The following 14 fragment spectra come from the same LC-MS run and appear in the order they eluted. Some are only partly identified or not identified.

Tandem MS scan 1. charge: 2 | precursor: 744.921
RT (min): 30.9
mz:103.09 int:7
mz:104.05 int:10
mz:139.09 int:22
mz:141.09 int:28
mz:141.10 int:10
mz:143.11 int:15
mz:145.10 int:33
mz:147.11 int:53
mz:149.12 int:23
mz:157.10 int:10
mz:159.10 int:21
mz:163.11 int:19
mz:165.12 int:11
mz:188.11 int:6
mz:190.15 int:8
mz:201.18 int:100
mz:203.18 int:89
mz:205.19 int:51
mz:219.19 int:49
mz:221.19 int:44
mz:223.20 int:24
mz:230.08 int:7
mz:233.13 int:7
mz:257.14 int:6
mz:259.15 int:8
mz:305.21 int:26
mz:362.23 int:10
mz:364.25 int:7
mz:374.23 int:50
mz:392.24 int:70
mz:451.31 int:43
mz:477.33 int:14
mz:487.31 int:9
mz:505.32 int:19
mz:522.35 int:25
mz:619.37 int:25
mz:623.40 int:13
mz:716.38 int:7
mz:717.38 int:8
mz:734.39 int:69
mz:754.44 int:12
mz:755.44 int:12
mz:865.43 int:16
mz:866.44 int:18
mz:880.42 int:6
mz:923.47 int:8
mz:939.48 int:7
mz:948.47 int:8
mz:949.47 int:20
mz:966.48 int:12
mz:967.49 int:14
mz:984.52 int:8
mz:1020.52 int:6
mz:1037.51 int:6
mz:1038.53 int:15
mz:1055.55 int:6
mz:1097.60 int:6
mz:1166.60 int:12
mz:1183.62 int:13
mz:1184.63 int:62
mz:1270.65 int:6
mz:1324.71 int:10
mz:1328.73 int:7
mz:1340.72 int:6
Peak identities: imm(M) at 104.05 | whole tag at 305.21 | a1 at 364.25 | b1 at 392.24 | y1 at 451.31 | a2 at 477.33 | b2-H2O at 487.31 | b2 at 505.32 | y2 at 522.35 | b3 at 619.37 | y3 at 623.40 | b4-H2O at 716.38 | b4-NH3 at 717.38 | b4 at 734.39 | y4 at 754.44 | y4 iso1 at 755.44 | b5 at 865.43 | b5 iso1 at 866.44 | b6-H2O at 948.47 | b6-H2O iso1 at 949.47 | b6 at 966.48 | b6 iso1 at 967.49 | b7 at 1037.51
Top candidate: (itraq8)-SLNDMTAK(itraq8) with an M+1 precursor [99%]

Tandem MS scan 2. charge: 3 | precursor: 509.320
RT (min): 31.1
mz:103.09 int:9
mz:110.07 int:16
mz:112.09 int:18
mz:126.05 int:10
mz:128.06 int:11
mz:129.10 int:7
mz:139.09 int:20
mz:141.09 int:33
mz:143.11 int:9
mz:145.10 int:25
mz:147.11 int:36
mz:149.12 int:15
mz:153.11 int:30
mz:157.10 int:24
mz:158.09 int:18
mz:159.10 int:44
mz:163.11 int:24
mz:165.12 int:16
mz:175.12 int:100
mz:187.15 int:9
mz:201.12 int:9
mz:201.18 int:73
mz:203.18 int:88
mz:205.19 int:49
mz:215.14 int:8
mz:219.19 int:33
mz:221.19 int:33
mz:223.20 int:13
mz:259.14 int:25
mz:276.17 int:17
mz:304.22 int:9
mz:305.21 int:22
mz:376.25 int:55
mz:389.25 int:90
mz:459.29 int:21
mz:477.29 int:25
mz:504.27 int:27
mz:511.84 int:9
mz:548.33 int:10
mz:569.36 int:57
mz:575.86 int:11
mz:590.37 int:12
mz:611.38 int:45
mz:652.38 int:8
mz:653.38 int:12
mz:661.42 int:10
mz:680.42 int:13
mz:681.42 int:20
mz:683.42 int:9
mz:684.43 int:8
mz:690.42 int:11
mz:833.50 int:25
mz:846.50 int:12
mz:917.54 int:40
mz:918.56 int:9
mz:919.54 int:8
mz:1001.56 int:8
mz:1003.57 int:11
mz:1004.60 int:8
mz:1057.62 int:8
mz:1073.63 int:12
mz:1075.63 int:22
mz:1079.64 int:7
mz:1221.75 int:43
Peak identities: imm(R-NH3) at 112.09 | y1-NH3 at 158.09 | y1 at 175.12 | y2-NH3 at 259.14 | y2 at 276.17 | b1 at 376.25 | y3 at 389.25 | b2-H2O at 459.29 | b2 at 477.29 | y4 at 504.27 | b4^2 at 511.84 | b5^2 at 569.36 | y7^2 at 575.86 | b3 at 590.37 | int(LK(itraq8)D) at 661.42 | y5-H2O at 918.56 | y5-NH3 at 919.54
Top candidate: (itraq8)-ATLK(itraq8)DITR [99%]

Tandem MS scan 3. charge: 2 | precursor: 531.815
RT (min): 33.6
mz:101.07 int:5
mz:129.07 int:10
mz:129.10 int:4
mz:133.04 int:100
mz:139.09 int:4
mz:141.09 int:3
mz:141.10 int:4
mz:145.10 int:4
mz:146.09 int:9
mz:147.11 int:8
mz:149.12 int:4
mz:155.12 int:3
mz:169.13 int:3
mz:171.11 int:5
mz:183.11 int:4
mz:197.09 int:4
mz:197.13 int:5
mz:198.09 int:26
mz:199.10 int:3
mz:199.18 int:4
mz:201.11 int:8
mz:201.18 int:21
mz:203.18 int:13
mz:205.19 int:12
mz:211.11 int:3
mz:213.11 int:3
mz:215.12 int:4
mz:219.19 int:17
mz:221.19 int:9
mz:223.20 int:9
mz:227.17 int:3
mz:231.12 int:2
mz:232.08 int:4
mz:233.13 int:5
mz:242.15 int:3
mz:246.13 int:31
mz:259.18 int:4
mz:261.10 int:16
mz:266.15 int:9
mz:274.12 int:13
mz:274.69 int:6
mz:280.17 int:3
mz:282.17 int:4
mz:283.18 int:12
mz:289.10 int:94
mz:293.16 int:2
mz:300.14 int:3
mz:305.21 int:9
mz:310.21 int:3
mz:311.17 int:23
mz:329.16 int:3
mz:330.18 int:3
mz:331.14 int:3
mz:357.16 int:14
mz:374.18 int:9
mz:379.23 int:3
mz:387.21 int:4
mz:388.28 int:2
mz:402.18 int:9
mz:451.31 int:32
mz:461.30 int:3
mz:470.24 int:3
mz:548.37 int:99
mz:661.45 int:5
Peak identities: a2 at 101.07 | b2 at 129.07 | imm(C(cam)) at 133.04 | a3 at 261.10 | b3 at 289.10 | a4 at 374.18 | int(C(cam)LL) at 387.21 | b4 at 402.18 | y1 at 451.31 | y2 at 548.37 | y3 at 661.45
Top candidate: GAC(cam)LLPK(itraq8) [95%]

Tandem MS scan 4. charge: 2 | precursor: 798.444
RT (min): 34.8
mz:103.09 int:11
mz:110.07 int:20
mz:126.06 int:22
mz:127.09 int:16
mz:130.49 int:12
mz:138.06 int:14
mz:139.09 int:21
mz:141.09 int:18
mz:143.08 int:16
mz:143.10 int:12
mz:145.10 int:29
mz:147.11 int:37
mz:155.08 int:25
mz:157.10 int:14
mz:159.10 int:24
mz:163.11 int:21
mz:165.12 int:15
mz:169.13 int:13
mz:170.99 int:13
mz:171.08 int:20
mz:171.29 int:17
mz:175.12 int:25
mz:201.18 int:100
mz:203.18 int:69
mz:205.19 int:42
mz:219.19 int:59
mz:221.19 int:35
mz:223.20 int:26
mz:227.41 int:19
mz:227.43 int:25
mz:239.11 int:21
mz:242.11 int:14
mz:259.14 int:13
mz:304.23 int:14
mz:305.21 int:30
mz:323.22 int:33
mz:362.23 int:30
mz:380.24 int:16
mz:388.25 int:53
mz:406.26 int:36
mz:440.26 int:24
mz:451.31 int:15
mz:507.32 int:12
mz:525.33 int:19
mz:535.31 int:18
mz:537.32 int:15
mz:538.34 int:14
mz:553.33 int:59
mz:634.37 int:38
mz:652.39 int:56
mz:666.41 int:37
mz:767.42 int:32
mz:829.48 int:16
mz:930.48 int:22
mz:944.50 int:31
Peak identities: whole tag at 305.21 | b1 at 406.26 | y1 at 451.31 | a2 at 525.33 | b2-H2O at 535.31 | y2 at 538.34 | b2 at 553.33 | y3 at 652.39 | b3 at 666.41 | y4 at 767.42 | b4 at 829.48 | y5 at 930.48 | b5 at 944.50
Top candidate: (itraq8)-TFIYN(deam)NSK(itraq8) [99%]

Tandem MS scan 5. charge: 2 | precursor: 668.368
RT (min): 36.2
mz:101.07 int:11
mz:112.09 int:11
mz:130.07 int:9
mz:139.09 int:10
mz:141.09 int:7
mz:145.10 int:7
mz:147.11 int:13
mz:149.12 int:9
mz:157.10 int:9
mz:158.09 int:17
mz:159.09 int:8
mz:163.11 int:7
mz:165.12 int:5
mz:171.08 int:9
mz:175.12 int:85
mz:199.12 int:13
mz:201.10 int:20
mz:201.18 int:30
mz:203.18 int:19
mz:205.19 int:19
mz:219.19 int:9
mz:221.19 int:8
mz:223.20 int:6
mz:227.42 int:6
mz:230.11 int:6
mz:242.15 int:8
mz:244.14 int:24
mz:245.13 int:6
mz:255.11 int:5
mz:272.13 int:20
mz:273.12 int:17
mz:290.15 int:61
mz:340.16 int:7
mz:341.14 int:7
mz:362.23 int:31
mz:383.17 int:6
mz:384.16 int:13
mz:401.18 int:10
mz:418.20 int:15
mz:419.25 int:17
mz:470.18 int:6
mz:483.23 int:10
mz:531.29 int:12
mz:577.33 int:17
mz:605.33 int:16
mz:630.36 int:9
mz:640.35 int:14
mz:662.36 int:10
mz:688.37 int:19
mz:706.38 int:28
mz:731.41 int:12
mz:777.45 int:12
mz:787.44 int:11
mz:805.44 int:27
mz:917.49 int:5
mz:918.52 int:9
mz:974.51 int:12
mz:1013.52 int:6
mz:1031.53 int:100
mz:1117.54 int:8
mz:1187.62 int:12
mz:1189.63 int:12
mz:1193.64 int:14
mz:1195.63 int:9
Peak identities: imm(Q) at 101.07 | imm(R-NH3) at 112.09 | y1-NH3 at 158.09 | imm(W) at 159.09 | y1 at 175.12 | int(IQ) at 242.15 | y2-H2O at 272.13 | y2-NH3 at 273.12 | y2 at 290.15 | b1 at 362.23 | y3-NH3 at 401.18 | y3 at 418.20 | b2 at 419.25 | y4 at 531.29 | a3 at 577.33 | b3 at 605.33 | y5 at 630.36 | b4-H2O at 688.37 | b4 at 706.38 | y6 at 731.41 | a5 at 777.45 | b5-H2O at 787.44 | b5 at 805.44 | y7 at 917.49 | b6 at 918.52 | y8 at 974.51
Top candidate: (itraq8)-GGWTVIQN(deam)R [99%]

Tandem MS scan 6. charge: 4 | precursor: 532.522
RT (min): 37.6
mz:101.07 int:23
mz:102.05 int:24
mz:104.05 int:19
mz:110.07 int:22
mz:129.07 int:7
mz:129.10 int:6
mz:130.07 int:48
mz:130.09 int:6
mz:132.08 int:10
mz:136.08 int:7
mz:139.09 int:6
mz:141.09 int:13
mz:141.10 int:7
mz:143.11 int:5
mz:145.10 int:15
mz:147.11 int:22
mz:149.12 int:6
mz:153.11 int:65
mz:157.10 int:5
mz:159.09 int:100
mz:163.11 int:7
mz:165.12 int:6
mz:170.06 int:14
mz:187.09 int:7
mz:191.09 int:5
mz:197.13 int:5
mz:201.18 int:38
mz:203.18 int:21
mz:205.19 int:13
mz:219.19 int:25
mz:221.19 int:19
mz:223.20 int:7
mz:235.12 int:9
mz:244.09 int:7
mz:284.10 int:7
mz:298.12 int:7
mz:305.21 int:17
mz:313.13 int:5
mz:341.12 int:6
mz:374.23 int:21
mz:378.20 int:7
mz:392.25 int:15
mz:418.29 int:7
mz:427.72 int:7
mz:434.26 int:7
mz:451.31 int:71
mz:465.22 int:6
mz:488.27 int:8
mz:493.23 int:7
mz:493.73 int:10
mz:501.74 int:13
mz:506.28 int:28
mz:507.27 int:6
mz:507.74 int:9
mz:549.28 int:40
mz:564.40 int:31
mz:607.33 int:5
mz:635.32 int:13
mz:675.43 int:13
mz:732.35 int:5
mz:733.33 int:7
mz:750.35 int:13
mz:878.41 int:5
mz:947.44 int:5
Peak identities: none made
Top candidate: not identified

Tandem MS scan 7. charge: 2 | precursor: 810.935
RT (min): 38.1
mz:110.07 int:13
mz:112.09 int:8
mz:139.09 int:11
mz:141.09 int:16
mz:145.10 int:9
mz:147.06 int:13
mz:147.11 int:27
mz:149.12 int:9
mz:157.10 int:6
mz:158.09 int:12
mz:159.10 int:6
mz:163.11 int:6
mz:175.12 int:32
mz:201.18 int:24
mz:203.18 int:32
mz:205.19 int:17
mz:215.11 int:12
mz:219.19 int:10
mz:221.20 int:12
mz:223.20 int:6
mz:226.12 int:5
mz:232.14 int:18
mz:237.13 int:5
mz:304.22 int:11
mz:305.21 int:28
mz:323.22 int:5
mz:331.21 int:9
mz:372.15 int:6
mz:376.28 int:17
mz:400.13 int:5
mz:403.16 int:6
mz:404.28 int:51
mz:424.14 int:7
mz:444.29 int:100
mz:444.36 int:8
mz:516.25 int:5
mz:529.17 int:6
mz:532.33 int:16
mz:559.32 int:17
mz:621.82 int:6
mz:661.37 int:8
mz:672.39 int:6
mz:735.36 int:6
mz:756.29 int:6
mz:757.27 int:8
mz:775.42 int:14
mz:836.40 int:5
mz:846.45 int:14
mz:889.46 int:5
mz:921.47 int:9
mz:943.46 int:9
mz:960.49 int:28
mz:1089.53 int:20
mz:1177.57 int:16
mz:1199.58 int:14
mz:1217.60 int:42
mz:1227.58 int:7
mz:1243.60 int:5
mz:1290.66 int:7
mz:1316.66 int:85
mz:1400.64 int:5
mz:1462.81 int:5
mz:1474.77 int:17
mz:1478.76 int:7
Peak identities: imm(R-NH3) at 112.09 | int(VG) at 157.10 | y1-NH3 at 158.09 | y1 at 175.12 | y2-NH3 at 215.11 | y2 at 232.14 | y3 at 331.21 | int(QEN) at 372.15 | a1 at 376.28 | int(C(pam)ID) at 403.16 | b1 at 404.28 | y4 at 444.29 | int(C(pam)IDL) at 516.25 | b2 at 532.33 | y5 at 559.32 | b3 at 661.37 | y6 at 672.39 | b4 at 775.42 | y7 at 846.45 | y8-NH3 at 943.46 | y8 at 960.49 | y9 at 1089.53 | b7 at 1177.57 | y10-H2O at 1199.58 | y10 at 1217.60 | b8 at 1290.66
Top candidate: (itraq8)-VQENC(pam)IDLVGR [75%] / something else [25%]

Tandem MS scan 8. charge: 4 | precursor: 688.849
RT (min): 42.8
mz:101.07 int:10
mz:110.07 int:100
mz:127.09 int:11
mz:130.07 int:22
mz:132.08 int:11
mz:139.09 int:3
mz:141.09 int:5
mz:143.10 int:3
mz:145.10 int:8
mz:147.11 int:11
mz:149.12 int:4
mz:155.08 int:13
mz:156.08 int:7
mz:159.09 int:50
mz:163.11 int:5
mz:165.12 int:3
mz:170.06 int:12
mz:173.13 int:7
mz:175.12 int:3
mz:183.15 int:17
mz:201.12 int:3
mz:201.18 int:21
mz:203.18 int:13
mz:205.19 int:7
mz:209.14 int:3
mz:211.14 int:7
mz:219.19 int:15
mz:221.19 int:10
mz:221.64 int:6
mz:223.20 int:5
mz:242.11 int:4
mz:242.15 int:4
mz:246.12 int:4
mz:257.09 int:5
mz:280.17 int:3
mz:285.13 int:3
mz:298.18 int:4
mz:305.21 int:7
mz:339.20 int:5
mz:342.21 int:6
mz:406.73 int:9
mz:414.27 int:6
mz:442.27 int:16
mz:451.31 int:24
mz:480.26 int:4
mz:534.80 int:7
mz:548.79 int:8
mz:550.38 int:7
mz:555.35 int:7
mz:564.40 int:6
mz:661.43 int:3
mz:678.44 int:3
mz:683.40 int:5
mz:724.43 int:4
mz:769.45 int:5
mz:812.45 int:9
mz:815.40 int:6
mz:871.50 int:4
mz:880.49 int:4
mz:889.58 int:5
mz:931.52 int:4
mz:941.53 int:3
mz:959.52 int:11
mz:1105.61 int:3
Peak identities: imm(Q) at 101.07 | imm(H) at 110.07 | b1^2 at 221.64 | whole tag at 305.21 | b3^2 at 342.21 | b4^2 at 406.73 | a1 at 414.27 | b1 at 442.27 | y1 at 451.31 | b5^2 at 480.26 | b6^2 at 548.79 | b2 at 555.35 | y2 at 564.40 | b3 at 683.40 | y3 at 724.43 | b4 at 812.45 | b11^2 at 815.40 | y4 at 871.50 | a5 at 931.52 | b5 at 959.52
Top candidate: (itraq8)-HLQEFHVN(deam)GFDHNFC(cam)LK(itraq8) with an M+1 precursor [85%] / something else [15%]

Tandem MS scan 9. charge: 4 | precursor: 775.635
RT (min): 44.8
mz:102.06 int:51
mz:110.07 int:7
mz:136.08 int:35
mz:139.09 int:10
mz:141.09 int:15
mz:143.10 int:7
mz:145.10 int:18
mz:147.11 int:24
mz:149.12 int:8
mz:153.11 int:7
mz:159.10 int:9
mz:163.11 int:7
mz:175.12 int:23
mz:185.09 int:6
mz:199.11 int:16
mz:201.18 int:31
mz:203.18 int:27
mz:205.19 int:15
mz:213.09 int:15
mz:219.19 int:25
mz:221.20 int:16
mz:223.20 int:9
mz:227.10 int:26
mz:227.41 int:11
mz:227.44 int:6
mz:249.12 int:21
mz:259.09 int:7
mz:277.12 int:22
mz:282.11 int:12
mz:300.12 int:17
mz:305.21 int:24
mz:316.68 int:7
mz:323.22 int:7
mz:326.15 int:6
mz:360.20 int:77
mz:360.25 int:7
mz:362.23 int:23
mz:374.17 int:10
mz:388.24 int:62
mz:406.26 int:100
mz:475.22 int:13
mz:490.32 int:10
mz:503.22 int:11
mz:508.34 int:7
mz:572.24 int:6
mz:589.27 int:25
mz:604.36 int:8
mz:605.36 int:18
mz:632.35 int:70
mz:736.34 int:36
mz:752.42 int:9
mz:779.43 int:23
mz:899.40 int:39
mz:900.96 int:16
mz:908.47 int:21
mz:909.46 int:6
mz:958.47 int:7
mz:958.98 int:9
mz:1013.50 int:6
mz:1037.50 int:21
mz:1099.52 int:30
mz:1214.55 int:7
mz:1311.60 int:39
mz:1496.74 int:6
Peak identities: imm(E) at 102.06 | imm(Y) at 136.08 | y1 at 175.12 | int(PD-CO) at 185.09 | int(PE-CO) at 199.11 | int(PD) at 213.09 | int(PE) at 227.10 | int(EF-CO) at 249.12 | int(EE) at 259.09 | int(EF) at 277.12 | int(PDS-H2O) at 282.11 | int(PDS) at 300.12 | y3 at 360.20 | int(PEF) at 374.17 | b1 at 406.26 | y4 at 475.22 | int(PEFE) at 503.22 | y5-NH3 at 572.24 | y5 at 589.27 | a3 at 604.36 | int(N(deam)GK(itraq8)) at 605.36 | b3 at 632.35 | y6 at 736.34 | b4 at 779.43 | y7 at 899.40 | y13^2 at 900.96 | b5 at 908.47 | y14^2 at 958.47 | y14^2 iso1 at 958.98 | b6 at 1037.50 | y9 at 1099.52 | y10 at 1214.55 | y11 at 1311.60
Top candidate: (itraq8)-TPEFEEFN(deam)GK(itraq8)PDSLYFNDGQR [75%] / (itraq8)-TPEFEEFNGK(itraq8)PDSLYFNDGQR with an M+1 precursor [15%]

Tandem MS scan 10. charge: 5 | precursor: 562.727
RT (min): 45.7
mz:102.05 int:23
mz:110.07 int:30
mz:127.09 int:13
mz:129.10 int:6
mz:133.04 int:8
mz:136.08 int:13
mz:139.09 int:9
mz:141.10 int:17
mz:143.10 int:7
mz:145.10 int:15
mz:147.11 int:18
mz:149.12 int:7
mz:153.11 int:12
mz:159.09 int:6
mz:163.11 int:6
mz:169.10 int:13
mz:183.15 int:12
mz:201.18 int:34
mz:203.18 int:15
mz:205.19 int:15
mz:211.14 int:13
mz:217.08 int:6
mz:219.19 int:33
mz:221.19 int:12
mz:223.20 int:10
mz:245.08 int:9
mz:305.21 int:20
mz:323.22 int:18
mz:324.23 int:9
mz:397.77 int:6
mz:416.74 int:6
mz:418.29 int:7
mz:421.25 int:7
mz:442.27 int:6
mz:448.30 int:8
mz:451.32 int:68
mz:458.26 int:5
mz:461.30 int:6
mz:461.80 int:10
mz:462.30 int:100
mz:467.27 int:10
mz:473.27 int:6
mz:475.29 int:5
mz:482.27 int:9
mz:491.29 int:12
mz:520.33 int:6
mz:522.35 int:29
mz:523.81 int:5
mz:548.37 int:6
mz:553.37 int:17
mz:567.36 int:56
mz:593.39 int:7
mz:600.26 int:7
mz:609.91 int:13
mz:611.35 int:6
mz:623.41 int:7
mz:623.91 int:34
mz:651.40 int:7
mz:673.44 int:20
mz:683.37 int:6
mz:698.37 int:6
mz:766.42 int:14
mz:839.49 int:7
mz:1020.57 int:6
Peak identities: imm(E) at 102.05 | imm(W) at 159.09 | whole tag at 305.21 | int(PLL) at 324.23 | y1 at 451.32 | b2^2 at 462.30 | b1 at 491.29 | y2 at 522.35 | b4^2 at 567.36 | int(PASTEN) at 600.26 | b5^2 at 623.91 | y3 at 651.40 | b6^2 at 673.44 | y4 at 766.42
Top candidate: (itraq8)-WK(itraq8)PLLVPASTENVN(deam)EAK(itraq8) [85%] / something else [15%]

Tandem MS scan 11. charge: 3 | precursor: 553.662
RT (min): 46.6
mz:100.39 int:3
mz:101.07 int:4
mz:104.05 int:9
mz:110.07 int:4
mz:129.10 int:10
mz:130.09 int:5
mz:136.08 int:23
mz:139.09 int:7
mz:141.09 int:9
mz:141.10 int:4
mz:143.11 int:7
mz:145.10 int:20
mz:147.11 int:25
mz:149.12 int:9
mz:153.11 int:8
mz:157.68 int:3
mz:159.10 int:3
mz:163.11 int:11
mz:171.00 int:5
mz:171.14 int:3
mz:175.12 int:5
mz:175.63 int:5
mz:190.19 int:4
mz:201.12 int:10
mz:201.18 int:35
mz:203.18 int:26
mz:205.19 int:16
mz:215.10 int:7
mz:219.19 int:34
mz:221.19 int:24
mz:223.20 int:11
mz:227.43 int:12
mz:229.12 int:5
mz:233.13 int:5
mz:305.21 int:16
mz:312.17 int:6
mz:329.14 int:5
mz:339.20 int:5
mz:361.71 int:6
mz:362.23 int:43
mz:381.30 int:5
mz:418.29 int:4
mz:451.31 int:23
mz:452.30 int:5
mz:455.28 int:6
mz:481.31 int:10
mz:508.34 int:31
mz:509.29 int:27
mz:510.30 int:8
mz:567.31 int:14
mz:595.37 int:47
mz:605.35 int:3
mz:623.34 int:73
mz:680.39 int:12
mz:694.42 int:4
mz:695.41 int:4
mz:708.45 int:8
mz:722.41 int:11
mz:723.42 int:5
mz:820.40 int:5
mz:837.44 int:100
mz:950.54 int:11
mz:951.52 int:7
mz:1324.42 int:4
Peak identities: int(LS) at 201.12 | int(VD) at 215.10 | int(NVD) at 329.14 | b1 at 362.23 | y1 at 451.31 | a2 at 481.31 | y2 at 508.34 | y3 at 595.37 | b3 at 623.34 | y4 at 708.45 | b4 at 722.41 | b5 at 837.44
Top candidate: (itraq8)-GFNVDLLSGK(itraq8) with an M+1 precursor [99%]

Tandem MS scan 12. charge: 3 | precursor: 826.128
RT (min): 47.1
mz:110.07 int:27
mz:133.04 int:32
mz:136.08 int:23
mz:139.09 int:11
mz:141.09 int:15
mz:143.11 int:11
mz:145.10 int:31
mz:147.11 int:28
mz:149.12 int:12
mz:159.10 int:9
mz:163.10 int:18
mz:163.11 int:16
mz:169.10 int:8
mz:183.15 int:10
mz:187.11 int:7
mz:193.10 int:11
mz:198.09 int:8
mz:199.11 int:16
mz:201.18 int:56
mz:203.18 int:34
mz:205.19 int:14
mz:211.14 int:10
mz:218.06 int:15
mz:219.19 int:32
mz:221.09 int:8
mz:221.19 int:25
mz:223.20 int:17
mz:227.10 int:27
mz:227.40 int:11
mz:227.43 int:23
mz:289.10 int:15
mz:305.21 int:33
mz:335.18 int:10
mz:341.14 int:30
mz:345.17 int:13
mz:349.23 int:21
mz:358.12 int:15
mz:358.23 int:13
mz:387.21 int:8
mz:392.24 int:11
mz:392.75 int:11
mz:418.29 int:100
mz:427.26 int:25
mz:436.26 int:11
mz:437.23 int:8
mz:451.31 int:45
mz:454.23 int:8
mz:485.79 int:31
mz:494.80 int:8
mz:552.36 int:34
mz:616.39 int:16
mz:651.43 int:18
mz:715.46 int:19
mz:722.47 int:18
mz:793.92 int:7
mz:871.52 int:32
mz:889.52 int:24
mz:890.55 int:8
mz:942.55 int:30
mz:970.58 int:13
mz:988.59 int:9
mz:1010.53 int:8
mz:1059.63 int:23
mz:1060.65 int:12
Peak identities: imm(C(cam)) at 133.04 | imm(Y) at 136.08 | int(AC(cam)G) at 289.10 | whole tag at 305.21 | b1 at 418.29 | y1 at 451.31 | y2 at 552.36 | b3 at 616.39 | y3 at 651.43 | b4 at 715.46 | y4 at 722.47 | y13^2 at 793.92 | b6-H2O at 871.52 | b6 at 889.52 | y6 at 942.55 | b7-H2O at 970.58 | b7 at 988.59 | b8 at 1059.63
Top candidate: (itraq8)-LPTVSSVAC(cam)GASVGYAVTK(itraq8) with an M+1 precursor [99%]

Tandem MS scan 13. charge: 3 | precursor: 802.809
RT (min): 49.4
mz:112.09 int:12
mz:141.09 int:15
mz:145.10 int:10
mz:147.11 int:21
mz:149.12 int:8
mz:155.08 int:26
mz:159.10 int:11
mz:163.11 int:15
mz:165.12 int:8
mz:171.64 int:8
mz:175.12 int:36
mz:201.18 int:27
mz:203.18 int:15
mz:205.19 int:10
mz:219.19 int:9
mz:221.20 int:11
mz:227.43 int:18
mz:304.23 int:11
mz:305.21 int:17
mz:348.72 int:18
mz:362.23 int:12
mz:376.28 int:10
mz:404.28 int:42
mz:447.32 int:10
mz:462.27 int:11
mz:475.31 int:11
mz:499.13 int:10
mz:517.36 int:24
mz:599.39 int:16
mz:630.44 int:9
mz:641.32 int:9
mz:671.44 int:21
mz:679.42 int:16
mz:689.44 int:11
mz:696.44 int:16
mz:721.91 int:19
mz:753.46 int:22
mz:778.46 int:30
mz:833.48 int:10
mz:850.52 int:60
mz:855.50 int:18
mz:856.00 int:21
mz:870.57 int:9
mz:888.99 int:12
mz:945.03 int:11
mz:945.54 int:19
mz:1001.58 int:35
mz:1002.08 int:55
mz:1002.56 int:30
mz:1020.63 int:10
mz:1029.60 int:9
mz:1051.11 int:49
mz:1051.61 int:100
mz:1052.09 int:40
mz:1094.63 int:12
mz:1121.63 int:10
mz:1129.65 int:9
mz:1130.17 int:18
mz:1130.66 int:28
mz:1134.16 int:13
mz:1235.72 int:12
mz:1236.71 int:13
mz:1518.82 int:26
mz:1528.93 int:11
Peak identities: imm(R-NH3) at 112.09 | y1 at 175.12 | y6^2 at 348.72 | b1 at 404.28 | int(PGPPL) at 462.27 | b2 at 517.36 | y5 at 599.39 | y6-NH3 at 679.42 | y6 at 696.44 | b12^2 at 721.91 | y7 at 753.46 | b13^2 at 778.46 | y8-NH3 at 833.48 | y8 at 850.52 | b15^2 at 855.50 | b15^2 iso1 at 856.00 | b5-NH3 at 870.57 | y19^2 at 945.03 | y19^2 iso1 at 945.54 | y20^2 at 1001.58 | y20^2 iso1 at 1002.08 | y10 at 1020.63 | y13 at 1235.72 | y13 iso1 at 1236.71 | y16 at 1518.82
Top candidate: (itraq8)-VLLTRPGEGGTGLPGPPLITR with an M+1 precursor [99%]

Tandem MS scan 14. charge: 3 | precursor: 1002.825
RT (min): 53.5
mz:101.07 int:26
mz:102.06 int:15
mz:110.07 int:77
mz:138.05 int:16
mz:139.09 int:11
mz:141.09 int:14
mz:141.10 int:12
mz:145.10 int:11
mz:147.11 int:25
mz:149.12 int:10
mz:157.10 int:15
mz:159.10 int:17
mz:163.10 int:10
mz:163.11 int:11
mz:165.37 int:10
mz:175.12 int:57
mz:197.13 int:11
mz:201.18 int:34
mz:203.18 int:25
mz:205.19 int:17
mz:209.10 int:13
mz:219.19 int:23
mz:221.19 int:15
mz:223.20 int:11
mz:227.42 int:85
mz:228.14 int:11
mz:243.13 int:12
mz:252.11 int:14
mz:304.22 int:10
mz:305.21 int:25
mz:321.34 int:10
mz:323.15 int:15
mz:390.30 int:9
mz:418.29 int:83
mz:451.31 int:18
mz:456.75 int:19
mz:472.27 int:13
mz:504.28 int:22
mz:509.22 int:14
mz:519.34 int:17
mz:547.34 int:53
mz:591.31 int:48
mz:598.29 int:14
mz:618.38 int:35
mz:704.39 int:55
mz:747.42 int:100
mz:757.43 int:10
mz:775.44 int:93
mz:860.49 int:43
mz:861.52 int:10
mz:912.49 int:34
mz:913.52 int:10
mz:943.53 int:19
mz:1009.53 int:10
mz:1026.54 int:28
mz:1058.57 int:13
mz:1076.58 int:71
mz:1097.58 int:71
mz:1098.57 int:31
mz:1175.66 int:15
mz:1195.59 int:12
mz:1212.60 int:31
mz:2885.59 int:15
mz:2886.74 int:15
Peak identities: imm(Q) at 101.07 | imm(E) at 102.06 | imm(H) at 110.07 | y1 at 175.12 | int(HA) at 209.10 | int(VQ) at 228.14 | int(EL) at 243.13 | int(NH) at 252.11 | whole tag at 305.21 | int(ANH) at 323.15 | a1 at 390.30 | b1 at 418.29 | y8^2 at 456.75 | y4 at 504.28 | a2 at 519.34 | b2 at 547.34 | y5 at 591.31 | y11-NH3^2 at 598.29 | b3 at 618.38 | y6 at 704.39 | b4 at 747.42 | y7-H2O at 757.43 | y7 at 775.44 | b5 at 860.49 | y8 at 912.49 | b6-H2O at 943.53 | y9 at 1026.54 | b7-H2O at 1058.57 | b7 at 1076.58 | y10 at 1097.58 | b8 at 1175.66 | y11-NH3 at 1195.59 | y11 at 1212.60
Top candidate: (itraq8)-LEAELTDVQDDNFN(deam)ANHALSSLER [85%] / something else [15%]

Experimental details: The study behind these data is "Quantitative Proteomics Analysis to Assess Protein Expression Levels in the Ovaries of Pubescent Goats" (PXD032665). Material from Capra hircus was analysed. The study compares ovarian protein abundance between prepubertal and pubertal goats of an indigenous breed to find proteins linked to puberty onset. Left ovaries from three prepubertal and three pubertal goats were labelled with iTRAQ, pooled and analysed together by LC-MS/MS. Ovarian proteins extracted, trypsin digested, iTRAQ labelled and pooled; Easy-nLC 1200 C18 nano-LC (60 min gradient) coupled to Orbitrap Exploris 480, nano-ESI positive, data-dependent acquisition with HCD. Sample details: strain: Anhui white goat; material: ovary; itraq mix: prepubertal and pubertal ovaries. Protease: trypsin.